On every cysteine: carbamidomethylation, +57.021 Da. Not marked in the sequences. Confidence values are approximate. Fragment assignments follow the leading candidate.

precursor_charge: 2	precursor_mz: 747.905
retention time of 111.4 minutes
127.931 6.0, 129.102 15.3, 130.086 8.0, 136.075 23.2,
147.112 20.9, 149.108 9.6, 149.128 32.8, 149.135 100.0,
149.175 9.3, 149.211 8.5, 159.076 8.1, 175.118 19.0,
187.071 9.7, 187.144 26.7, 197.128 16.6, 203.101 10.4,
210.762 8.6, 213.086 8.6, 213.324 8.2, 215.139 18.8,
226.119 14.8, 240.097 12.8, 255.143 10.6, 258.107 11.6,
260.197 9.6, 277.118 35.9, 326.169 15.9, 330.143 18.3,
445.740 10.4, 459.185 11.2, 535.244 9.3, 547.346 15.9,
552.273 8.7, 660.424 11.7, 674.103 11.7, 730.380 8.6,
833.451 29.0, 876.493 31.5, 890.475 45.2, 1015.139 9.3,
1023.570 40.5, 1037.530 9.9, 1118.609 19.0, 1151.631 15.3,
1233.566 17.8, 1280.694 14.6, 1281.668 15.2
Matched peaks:
- y1-H2O, 129.102
- y1-NH3, 130.086
- y1, 147.112
- a2, 187.144
- b2-H2O, 197.128
- b2, 215.139
- y2, 260.197
- b3-H2O, 326.169
- y5, 547.346
- y6, 660.424
- y8, 876.493
- y9, 1023.570
- y10, 1151.631
Suggested sequence: ITEQFESLSSILK
Probability: 99%
Runners-up: nothing close
Modifications: none
Chemical formula: C67H111N15O23
Calculated mass: 1493.7977 Da
Intensity explained: 30%
Organism: Homo sapiens
Measured neutral mass: 1493.795 Da

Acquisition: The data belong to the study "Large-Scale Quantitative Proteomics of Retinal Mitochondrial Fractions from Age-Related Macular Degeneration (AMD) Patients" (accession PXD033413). Material from Homo sapiens was analysed. Protein cleavage by trypsin. Data acquired on Orbitrap Fusion Lumos.